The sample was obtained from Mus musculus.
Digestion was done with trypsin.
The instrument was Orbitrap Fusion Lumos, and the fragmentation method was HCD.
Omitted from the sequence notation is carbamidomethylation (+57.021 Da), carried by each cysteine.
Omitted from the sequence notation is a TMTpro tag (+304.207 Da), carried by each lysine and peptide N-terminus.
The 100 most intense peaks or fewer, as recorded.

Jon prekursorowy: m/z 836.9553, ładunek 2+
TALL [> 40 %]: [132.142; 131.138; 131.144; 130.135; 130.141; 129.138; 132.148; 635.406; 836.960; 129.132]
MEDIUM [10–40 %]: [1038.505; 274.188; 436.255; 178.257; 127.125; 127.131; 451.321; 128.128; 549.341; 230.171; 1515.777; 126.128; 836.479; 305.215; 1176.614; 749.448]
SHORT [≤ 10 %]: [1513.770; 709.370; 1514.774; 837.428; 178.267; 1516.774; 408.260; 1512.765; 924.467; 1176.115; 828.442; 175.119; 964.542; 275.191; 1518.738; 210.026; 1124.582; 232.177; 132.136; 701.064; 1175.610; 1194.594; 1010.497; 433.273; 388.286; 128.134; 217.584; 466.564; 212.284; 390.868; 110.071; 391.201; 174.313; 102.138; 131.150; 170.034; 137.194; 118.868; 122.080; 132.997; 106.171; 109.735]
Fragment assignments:
y1+	451.32
y3+	635.41
y4+	749.45
y6+	964.54
y7+	1124.58
b1+	436.26
b2+	549.34
b3+	709.37
b5+	924.47
b6+	1038.51
a1+	408.26
precursor-NH3++	828.44
precursor++	836.96
intact tag	305.22
reporter	126.13
reporter	127.13
reporter	127.13
reporter	128.13
reporter	128.13
reporter	129.13
reporter	129.14
reporter	130.14
reporter	130.14
reporter	131.14
reporter	131.14
reporter	131.15
reporter	132.14
reporter	132.14
reporter	132.15
First choice: MLCQSNPSK
Confidence: near certain, 99%
Modifications: only the fixed ones
Chemical formula: C58[13C]14H123N15[15N]4O21S2
Theoretical neutral mass: 1671.8933 Da
Cleavages seen: 6 of 8
Observed mass: 1671.896 Da